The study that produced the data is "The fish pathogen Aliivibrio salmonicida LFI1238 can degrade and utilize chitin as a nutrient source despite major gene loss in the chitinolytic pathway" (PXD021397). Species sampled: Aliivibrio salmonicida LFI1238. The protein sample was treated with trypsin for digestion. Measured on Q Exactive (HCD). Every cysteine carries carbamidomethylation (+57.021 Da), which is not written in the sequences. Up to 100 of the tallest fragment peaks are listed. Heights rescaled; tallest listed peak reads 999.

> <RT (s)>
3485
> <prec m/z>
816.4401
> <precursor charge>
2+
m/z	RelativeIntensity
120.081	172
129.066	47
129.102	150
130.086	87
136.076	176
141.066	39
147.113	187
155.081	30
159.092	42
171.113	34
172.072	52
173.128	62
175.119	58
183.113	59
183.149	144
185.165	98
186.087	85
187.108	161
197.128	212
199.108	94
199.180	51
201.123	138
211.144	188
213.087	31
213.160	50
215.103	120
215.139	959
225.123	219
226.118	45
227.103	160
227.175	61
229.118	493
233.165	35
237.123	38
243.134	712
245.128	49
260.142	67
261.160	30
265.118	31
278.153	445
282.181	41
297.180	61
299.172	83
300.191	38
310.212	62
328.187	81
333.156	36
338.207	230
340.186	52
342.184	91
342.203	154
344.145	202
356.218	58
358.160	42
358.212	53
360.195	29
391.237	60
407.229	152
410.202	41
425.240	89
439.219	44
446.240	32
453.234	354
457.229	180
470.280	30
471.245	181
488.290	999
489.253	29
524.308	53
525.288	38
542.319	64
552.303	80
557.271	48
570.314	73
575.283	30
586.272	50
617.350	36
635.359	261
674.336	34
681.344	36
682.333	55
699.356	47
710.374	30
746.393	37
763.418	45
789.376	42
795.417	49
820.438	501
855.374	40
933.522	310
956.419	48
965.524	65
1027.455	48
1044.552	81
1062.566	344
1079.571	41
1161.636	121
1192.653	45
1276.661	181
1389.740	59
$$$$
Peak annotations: {"Imm-F": 120.081, "y1-H2O": 129.102, "y1-NH3": 130.086, "y1": 147.113, "internal-LG": 171.113, "internal-PI-CO": 183.149, "internal-GQ": 186.087, "internal-DV-CO": 187.108, "internal-LL-CO": 199.180, "internal-LD-CO": 201.123, "internal-PI": 211.144, "internal-DV": 215.103, "a2": 215.139, "b2-H2O": 225.123, "internal-LL": 227.175, "internal-LD": 229.118, "b2": 243.134, "internal-FP": 245.128, "y2-H2O": 260.142, "y2": 278.153, "internal-LGQ": 299.172, "internal-LDV": 328.187, "internal-GQF": 333.156, "b3-H2O": 338.207, "internal-PIM": 342.184, "internal-LLD": 342.203, "internal-DVE": 344.145, "b3": 356.218, "internal-FPI": 358.212, "y3": 391.237, "internal-LGQF": 446.240, "b4-H2O": 453.234, "internal-LDVE": 457.229, "y4-H2O": 470.280, "b4": 471.245, "y4": 488.290, "internal-FPIM": 489.253, "a5": 542.319, "b5-H2O": 552.303, "b5": 570.314, "y5": 635.359, "b6-H2O": 681.344, "b6": 699.356, "y6-NH3": 746.393, "y6": 763.418, "y7": 820.438, "y8": 933.522, "y9-H2O": 1044.552, "y9": 1062.566, "y10": 1161.636, "y11": 1276.661, "y12": 1389.740}
Proposed sequence: ELLDVELGQFPIMK [confident]
Modified residues: none | Elemental formula: C75H122N16O22S | Calculated monoisotopic mass: 1630.8640 Da | Matched intensity: 78% | Backbone bonds with an ion: 12 of 13 | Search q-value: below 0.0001 | Protein: Aspartate--tRNA ligase (aspS, B6EGJ1) | Position in protein: 258-271 | Protein's organism: Aliivibrio salmonicida